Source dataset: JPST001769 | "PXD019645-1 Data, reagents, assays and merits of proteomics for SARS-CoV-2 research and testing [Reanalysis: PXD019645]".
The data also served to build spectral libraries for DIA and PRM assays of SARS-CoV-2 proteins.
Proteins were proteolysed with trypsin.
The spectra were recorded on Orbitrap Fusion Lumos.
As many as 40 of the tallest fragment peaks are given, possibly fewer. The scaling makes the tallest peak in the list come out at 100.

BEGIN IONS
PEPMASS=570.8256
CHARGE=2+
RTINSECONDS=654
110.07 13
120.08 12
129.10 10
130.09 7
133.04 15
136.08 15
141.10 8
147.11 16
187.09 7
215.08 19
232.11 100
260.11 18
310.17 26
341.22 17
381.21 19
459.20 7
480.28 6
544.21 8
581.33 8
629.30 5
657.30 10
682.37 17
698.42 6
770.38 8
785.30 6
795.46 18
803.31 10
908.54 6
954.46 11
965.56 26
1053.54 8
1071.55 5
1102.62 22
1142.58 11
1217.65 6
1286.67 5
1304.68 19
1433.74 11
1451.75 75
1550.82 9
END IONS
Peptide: SANGLLMLPPK
Match confidence: 90%
Modifications: none
Theoretical neutral mass: 1139.6373 Da
Precursor mass error: -0.5 ppm
Share of listed intensity explained: 13%
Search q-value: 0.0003
Stretches of unproven order: S1-L5, L6-L8
Matched peaks:
y1: 147.11
y3: 341.22
y6: 698.42
y1-H2O: 129.10
y1-NH3: 130.09
y9-NH3: 965.56